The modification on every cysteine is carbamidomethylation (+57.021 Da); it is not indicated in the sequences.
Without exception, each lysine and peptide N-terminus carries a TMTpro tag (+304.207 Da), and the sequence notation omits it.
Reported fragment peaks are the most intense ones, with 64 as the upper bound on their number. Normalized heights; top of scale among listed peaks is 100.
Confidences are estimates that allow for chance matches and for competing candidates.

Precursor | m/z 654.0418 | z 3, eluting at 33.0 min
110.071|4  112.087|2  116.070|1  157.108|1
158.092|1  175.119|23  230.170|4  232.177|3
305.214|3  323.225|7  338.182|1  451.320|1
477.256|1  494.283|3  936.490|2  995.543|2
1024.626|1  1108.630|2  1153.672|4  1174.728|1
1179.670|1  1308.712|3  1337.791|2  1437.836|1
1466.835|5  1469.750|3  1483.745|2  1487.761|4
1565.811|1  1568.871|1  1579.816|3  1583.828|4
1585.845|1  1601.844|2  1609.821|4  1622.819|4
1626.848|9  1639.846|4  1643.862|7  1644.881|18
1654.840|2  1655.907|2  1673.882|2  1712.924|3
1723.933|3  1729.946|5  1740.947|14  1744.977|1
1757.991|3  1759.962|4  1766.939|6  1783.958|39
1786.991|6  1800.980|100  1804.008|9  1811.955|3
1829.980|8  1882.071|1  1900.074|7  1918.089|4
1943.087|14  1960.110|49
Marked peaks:
* 175.119 = y1+ +R
* 494.283 = y3+ +YR
* 936.490 = y7+
* 1568.871 = y10+ +AKE
* 1024.626 = b4+
* 1153.672 = b5+ +E
* 1337.791 = b7+ +IA
* 1466.835 = b8+ +E
* 157.108 = y1-H2O+
* 158.092 = y1-NH3+
* 477.256 = y3-NH3+
* 1960.110 = precursor+
* 112.087 = imm(R-NH3)
* 305.214 = intact tag
Putative peptide: SAKEEIAEYRR
Assignment confidence: very likely, 90%
Modified residues: only the fixed ones | Theoretical neutral mass: 1959.1035 Da | Cleavages seen: 6 of 10 | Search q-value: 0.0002 | Source protein: Neurofilament medium polypeptide (Nefm, P12839) | Precursor neutral mass: 1959.104 Da | Stretches of unproven order: A2-E4, I6-A7, Y9-R10

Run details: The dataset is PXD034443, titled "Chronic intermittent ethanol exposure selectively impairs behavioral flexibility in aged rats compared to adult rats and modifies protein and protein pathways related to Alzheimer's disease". The sample derives from Rattus norvegicus. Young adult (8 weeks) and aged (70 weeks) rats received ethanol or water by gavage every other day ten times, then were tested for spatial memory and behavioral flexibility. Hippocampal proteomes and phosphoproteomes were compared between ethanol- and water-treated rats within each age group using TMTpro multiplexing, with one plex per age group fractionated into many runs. Sample conditions: material: hippocampus; time: aged (70 weeks old at start); tmt mix: ethanol gavage and water gavage rats; fraction: 24. Protease for the digest: trypsin. Mass spectrometer used: Q Exactive HF.